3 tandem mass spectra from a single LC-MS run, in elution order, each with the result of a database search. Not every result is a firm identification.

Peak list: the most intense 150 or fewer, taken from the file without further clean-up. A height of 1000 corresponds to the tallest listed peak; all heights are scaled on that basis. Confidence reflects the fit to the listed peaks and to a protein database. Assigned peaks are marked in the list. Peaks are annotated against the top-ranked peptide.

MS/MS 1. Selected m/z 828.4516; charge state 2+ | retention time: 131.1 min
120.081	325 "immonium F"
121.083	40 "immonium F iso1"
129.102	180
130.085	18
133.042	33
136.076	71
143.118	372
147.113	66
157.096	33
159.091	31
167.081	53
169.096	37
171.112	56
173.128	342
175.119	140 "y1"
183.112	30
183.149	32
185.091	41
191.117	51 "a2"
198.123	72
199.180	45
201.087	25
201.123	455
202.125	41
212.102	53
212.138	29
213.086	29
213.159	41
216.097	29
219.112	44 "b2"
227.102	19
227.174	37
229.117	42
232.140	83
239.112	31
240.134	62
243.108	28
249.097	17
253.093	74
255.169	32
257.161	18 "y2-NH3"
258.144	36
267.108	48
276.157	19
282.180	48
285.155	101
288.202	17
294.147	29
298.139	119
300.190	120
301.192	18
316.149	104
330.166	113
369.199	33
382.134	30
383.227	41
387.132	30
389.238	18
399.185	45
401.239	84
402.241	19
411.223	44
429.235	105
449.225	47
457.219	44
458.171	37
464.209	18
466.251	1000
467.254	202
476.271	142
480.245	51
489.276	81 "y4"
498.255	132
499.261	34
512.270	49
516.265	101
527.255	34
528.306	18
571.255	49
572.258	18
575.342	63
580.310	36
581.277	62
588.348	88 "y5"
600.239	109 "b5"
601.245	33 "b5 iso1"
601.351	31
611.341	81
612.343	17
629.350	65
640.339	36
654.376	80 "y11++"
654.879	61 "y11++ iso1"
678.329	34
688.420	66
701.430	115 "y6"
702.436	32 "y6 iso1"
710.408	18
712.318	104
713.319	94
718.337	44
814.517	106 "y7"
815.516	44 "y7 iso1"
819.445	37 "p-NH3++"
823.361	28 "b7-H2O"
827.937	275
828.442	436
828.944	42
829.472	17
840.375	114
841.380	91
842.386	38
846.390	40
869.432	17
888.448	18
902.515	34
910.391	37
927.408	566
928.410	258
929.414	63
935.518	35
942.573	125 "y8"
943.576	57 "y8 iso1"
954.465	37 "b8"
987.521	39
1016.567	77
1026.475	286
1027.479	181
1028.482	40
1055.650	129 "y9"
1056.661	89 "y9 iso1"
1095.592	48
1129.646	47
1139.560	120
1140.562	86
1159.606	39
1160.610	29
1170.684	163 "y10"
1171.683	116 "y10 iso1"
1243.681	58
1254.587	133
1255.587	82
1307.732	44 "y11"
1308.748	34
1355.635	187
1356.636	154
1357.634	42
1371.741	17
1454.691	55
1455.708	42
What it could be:
  AFEHDLQLLVSQVR isolated at M+1	0.90
Intensity explained: 17%

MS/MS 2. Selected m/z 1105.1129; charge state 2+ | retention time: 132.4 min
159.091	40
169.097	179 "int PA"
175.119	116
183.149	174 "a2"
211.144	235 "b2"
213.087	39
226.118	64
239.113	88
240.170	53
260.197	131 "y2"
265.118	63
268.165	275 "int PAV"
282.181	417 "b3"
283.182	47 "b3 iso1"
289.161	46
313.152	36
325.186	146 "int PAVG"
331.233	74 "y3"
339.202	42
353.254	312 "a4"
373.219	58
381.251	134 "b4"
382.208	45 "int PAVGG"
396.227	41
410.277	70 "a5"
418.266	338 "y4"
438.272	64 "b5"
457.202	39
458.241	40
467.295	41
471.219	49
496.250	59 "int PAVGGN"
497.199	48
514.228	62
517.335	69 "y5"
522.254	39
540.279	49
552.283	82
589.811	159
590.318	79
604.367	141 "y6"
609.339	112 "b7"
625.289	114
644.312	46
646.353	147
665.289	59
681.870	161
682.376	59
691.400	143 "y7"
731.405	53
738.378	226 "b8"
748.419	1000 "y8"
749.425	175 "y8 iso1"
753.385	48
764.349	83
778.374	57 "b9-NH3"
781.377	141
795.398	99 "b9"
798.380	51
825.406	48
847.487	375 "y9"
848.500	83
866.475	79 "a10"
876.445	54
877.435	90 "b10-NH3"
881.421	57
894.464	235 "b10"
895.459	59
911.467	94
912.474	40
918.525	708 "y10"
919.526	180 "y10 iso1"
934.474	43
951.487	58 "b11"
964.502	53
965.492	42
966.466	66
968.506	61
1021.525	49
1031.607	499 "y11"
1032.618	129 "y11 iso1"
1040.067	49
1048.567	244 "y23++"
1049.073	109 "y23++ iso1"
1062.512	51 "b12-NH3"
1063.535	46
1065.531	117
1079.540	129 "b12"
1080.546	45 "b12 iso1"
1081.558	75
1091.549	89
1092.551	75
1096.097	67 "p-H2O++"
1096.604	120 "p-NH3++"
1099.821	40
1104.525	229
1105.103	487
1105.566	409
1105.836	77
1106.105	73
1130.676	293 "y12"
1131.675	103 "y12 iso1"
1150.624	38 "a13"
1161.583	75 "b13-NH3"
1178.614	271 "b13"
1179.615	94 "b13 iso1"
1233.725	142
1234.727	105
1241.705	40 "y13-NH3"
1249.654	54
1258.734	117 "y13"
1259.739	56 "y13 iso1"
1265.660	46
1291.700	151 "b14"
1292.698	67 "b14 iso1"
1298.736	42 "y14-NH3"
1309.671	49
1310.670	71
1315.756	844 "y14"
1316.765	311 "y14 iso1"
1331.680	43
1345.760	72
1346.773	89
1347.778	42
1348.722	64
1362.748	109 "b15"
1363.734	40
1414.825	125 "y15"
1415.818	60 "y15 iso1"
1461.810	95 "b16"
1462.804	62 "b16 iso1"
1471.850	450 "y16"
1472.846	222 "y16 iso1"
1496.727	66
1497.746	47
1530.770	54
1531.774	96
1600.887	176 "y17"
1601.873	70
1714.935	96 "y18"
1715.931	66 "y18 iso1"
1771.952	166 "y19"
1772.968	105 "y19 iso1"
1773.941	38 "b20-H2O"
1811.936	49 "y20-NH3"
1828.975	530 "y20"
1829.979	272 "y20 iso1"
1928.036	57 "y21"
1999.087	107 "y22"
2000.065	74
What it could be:
  LPAVGGNEGVGQVIAVGSSVSALK	0.99
Intensity explained: 68%

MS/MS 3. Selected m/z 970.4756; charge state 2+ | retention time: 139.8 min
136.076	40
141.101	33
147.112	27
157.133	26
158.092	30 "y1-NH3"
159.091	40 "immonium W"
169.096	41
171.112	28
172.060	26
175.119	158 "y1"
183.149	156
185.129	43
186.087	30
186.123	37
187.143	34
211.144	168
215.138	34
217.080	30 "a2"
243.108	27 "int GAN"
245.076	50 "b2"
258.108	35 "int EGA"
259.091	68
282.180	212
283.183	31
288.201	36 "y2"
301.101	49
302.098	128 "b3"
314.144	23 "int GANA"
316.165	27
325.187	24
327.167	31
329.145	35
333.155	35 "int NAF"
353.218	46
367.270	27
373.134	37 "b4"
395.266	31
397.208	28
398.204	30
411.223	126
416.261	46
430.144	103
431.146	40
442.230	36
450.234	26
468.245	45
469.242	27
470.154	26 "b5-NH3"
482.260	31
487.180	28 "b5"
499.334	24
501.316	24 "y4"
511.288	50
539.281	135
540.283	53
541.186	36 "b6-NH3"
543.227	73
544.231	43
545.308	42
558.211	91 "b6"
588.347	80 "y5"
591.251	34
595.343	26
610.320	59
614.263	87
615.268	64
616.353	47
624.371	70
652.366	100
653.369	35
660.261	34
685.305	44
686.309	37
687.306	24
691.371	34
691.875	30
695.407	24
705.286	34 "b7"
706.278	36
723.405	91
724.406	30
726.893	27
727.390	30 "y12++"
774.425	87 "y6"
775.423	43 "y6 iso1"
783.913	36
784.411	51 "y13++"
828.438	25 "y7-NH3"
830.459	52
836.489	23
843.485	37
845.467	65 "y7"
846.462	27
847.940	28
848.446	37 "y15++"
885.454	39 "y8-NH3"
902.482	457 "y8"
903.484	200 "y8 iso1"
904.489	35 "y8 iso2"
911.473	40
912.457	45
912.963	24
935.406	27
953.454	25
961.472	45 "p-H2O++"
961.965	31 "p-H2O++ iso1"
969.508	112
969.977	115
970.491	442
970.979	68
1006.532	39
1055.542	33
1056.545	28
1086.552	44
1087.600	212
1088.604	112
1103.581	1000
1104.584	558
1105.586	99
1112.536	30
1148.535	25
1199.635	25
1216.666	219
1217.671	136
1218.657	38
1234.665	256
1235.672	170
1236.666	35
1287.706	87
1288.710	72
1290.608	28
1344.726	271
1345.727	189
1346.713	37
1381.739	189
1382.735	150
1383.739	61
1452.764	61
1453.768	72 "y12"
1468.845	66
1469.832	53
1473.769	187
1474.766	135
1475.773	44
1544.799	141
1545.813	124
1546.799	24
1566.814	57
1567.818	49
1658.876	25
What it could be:
  DEGANAFFK(cm)GAWSNVLR	0.40
  none of these	0.60

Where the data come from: The sample derives from Mus musculus. Sample details: genotype: wild type. Protein digestion was performed with trypsin. Instrument and fragmentation method: Q Exactive Plus, HCD.